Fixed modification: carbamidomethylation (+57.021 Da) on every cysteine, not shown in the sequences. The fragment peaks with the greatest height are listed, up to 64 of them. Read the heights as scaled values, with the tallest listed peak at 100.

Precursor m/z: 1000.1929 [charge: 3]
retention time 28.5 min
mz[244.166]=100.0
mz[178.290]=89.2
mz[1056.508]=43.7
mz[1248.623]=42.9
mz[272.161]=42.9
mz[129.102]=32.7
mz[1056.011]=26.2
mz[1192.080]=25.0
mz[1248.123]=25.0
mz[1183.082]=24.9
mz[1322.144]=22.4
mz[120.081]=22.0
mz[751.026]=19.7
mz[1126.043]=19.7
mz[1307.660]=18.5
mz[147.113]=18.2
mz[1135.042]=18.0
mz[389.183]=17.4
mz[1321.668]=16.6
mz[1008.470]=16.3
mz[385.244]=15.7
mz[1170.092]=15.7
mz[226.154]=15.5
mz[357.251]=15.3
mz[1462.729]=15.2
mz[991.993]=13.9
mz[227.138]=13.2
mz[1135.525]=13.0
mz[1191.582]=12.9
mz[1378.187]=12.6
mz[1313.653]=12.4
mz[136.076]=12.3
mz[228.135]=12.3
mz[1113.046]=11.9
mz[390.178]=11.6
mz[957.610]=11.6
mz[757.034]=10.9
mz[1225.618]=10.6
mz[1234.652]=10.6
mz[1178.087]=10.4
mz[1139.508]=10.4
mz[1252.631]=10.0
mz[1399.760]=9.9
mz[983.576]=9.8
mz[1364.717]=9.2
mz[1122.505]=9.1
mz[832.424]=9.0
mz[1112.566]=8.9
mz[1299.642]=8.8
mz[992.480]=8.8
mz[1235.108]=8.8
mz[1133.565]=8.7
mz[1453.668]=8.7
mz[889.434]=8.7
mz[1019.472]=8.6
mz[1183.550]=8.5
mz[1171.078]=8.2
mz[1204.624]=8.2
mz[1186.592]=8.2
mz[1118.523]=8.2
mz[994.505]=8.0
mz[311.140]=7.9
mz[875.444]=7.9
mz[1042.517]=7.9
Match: SALLFQHEDLIGRCHAFDGTILFLPK
Estimated confidence: 0.90
PTMs: only the fixed ones
Chemical formula: C138H212N36O37S
Calculated monoisotopic mass: 2997.5535 Da
Error: +1.1 ppm
Bonds covered: 11 of 25
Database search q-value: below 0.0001
Neutral mass: 2997.557 Da
Residues whose order the peaks leave open: S1-L3, F5-Q6, H7-H15, A16-D18, G19-T20
Assigned peaks:
mz[244.166]=100.0 [y(2)]
mz[178.290]=89.2 [none]
mz[1056.508]=43.7 [b(18)^2 isotope]
mz[1248.623]=42.9 [b(22)^2 isotope]
mz[272.161]=42.9 [b(3)]
mz[129.102]=32.7 [y(1)-H2O]
mz[1056.011]=26.2 [b(18)^2]
mz[1192.080]=25.0 [b(21)^2 isotope]
mz[1248.123]=25.0 [b(22)^2]
mz[1183.082]=24.9 [b(21)-NH3^2]
mz[1322.144]=22.4 [none]
mz[120.081]=22.0 [F immonium]
mz[751.026]=19.7 [none]
mz[1126.043]=19.7 [b(20)-H2O^2]
mz[1307.660]=18.5 [y(22)^2]
mz[147.113]=18.2 [y(1)]
mz[1135.042]=18.0 [b(20)^2]
mz[389.183]=17.4 [none]
mz[1321.668]=16.6 [b(23)^2]
mz[1008.470]=16.3 [none]
mz[385.244]=15.7 [b(4)]
mz[1170.092]=15.7 [y(20)^2]
mz[226.154]=15.5 [y(2)-H2O]
mz[357.251]=15.3 [y(3)]
mz[1462.729]=15.2 [none]
mz[991.993]=13.9 [none]
mz[227.138]=13.2 [y(2)-NH3]
mz[1135.525]=13.0 [none]
mz[1191.582]=12.9 [b(21)^2]
mz[1378.187]=12.6 [b(24)^2]
mz[1313.653]=12.4 [none]
mz[136.076]=12.3 [none]
mz[228.135]=12.3 [none]
mz[1113.046]=11.9 [none]
mz[390.178]=11.6 [none]
mz[957.610]=11.6 [none]
mz[757.034]=10.9 [none]
mz[1225.618]=10.6 [y(21)-NH3^2]
mz[1234.652]=10.6 [none]
mz[1178.087]=10.4 [none]
mz[1139.508]=10.4 [none]
mz[1252.631]=10.0 [none]
mz[1399.760]=9.9 [none]
mz[983.576]=9.8 [none]
mz[1364.717]=9.2 [none]
mz[1122.505]=9.1 [none]
mz[832.424]=9.0 [none]
mz[1112.566]=8.9 [none]
mz[1299.642]=8.8 [none]
mz[992.480]=8.8 [none]
mz[1235.108]=8.8 [none]
mz[1133.565]=8.7 [none]
mz[1453.668]=8.7 [none]
mz[889.434]=8.7 [b(15)^2]
mz[1019.472]=8.6 [none]
mz[1183.550]=8.5 [none]
mz[1171.078]=8.2 [none]
mz[1204.624]=8.2 [none]
mz[1186.592]=8.2 [none]
mz[1118.523]=8.2 [none]
mz[994.505]=8.0 [prec-NH3^3]
mz[311.140]=7.9 [none]
mz[875.444]=7.9 [none]
mz[1042.517]=7.9 [none]

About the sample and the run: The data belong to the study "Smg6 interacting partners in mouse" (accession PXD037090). Derived from Mus musculus. The sample: material: chromatoid body from testis; genotype: control (Smg6 floxed, Ngn3-Cre negative); extract: DDX4 immunoprecipitation (chromatoid body isolation). The peptides result from digestion with trypsin. Spectra were acquired by HCD fragmentation; the instrument was LTQ Orbitrap Elite.